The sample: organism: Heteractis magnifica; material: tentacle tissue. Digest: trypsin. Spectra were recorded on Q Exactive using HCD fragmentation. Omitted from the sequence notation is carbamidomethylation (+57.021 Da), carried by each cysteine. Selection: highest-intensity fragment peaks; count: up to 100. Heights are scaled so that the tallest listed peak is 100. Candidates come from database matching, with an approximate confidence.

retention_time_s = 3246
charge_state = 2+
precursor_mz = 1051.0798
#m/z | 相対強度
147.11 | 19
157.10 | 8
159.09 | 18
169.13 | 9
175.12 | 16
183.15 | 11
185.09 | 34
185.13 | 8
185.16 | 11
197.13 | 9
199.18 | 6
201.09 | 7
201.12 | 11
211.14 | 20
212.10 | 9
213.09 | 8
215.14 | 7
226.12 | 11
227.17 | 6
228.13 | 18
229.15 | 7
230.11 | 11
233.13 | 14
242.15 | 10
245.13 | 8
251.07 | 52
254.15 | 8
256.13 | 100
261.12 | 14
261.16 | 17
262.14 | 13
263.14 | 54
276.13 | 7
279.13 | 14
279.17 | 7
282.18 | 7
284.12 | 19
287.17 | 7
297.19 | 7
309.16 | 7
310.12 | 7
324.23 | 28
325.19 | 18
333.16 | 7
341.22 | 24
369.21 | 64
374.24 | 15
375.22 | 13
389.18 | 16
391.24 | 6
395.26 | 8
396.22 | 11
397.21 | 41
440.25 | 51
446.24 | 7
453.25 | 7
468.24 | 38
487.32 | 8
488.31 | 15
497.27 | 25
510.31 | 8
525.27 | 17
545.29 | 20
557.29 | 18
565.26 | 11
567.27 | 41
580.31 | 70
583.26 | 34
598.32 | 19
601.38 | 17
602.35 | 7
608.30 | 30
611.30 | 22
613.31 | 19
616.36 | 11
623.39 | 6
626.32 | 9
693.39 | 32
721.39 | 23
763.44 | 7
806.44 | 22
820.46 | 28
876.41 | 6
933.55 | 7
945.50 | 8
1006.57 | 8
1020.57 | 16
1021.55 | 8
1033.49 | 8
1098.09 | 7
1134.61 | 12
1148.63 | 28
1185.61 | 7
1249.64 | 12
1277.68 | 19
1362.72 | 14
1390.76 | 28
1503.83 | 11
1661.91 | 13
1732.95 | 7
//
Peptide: [Delta:H(2)C(2)]-SAALAGTIIEGASLGFQILDK [probable, 90%]
Modifications: an acetaldehyde adduct on the N-terminus; Monoisotopic mass: 2100.1467 Da; Bonds covered: 18 of 20; Precursor neutral mass: 2100.145 Da
Peak identities: [(256.13, "b3"), (580.31, "b7-H2O"), (369.21, "b4"), (440.25, "b5"), (185.09, "b2"), (693.39, "b8-H2O"), (1148.63, "y11"), (1390.76, "y13"), (820.46, "y7"), (497.27, "b6"), (341.22, "a4"), (598.32, "b7"), (1277.68, "y12"), (147.11, "y1"), (228.13, "a3"), (1020.57, "y9"), (488.31, "y4"), (262.14, "y2"), (375.22, "y3"), (1661.91, "y16"), (230.11, "AGT internal"), (1503.83, "y14"), (616.36, "y5"), (242.15, "LAG internal"), (212.10, "AGT-H2O internal"), (157.10, "a2"), (763.44, "y6"), (933.55, "y8"), (1732.95, "y17"), (333.16, "GFQ internal"), (446.24, "LGFQ internal")]